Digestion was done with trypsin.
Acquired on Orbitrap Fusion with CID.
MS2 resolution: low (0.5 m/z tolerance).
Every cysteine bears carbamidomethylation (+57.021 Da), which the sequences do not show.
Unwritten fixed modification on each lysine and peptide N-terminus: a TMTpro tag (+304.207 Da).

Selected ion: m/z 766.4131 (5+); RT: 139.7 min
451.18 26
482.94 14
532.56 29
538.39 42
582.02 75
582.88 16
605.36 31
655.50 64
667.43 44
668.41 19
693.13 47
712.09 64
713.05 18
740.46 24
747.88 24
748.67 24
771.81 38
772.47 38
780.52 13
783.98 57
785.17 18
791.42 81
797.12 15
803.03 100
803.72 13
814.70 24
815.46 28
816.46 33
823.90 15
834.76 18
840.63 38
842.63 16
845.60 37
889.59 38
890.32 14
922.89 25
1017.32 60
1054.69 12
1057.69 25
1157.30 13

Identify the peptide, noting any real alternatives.
1. CLAAEDVVFIGPDTHAIQAMGDKIESK, probability 99%

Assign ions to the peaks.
{"y1": 451.18, "b6^2": 482.94, "y2": 538.39, "y3": 667.43, "y3 isotope": 668.41, "y7^2": 693.13, "y4": 780.52, "y16^3": 783.98, "y17^3": 803.03, "y18^3": 840.63, "y19^3": 889.59, "y20^3": 922.89, "b24^3 or y24-18^3": 1054.69, "b17^2": 1057.69, "b19^2": 1157.30}

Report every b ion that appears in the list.
b6, b17 and b19.

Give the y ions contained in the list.
y1, y2, y3, y4, y7, y16, y17, y18, y19 and y20.

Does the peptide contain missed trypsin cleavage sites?
1 skipped, after K23.